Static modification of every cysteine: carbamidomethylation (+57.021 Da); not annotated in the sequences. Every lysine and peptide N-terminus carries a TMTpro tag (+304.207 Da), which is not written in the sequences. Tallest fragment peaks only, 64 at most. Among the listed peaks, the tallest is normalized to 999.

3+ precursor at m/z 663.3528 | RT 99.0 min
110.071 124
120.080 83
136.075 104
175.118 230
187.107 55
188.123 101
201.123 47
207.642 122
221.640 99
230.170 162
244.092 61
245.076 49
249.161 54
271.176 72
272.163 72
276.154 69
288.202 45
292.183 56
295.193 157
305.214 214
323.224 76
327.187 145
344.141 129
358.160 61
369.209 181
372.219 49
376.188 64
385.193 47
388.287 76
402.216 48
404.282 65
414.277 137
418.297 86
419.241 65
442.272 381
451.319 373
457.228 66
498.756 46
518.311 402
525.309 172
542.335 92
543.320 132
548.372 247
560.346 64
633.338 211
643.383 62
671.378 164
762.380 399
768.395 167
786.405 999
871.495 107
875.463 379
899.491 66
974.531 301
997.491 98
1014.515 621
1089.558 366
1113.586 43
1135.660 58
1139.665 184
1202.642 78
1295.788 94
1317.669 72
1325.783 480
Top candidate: HTQDIDVIEDVMLR
Match probability: 99%
Elemental formula: C79[13C]7H143N21[15N]2O28S; Monoisotopic mass: 1987.0369 Da; Precursor error: -0.2 ppm; Share of listed intensity explained: 67%; Bonds covered: 13 of 13; Protein match: Endonuclease domain-containing 1 protein (Endod1, Q8C522); Residues: 239-252; Precursor neutral mass: 1987.037 Da
What each peak is:
110.071 124 Imm-H
120.080 83 ?
136.075 104 ?
175.118 230 y1
187.107 55 ?
188.123 101 ?
201.123 47 ?
207.642 122 ?
221.640 99 b1^2+
230.170 162 ?
244.092 61 int(QD)
245.076 49 int(ED)
249.161 54 ?
271.176 72 y2-17
272.163 72 b2^2+
276.154 69 ?
288.202 45 y2
292.183 56 ?
295.193 157 ?
305.214 214 whole tag
323.224 76 ?
327.187 145 b3-18^2+
344.141 129 ?
358.160 61 int(IED)
369.209 181 ?
372.219 49 ?
376.188 64 ?
385.193 47 b4-17^2+
388.287 76 ?
402.216 48 y3-17
404.282 65 ?
414.277 137 a1
418.297 86 ?
419.241 65 y3
442.272 381 b1
451.319 373 ?
457.228 66 int(DVIE)
498.756 46 b6-18^2+
518.311 402 y4
525.309 172 b2-18
542.335 92 ?
543.320 132 b2
548.372 247 ?
560.346 64 ?
633.338 211 y5
643.383 62 a3
671.378 164 b3
762.380 399 y6
768.395 167 b4-18
786.405 999 b4
871.495 107 a5
875.463 379 y7
899.491 66 b5
974.531 301 y8
997.491 98 b6-17
1014.515 621 b6
1089.558 366 y9
1113.586 43 b7
1135.660 58 ?
1139.665 184 ?
1202.642 78 y10
1295.788 94 ?
1317.669 72 y11
1325.783 480 ?

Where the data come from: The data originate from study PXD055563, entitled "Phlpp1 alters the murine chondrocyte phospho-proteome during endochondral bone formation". Biological source: Mus musculus. Conditions of this sample: material: chondrocytes; extract: total protein (unenriched); fraction: 03. The protease used was trypsin. Tandem mass spectra were obtained on Orbitrap Fusion Lumos.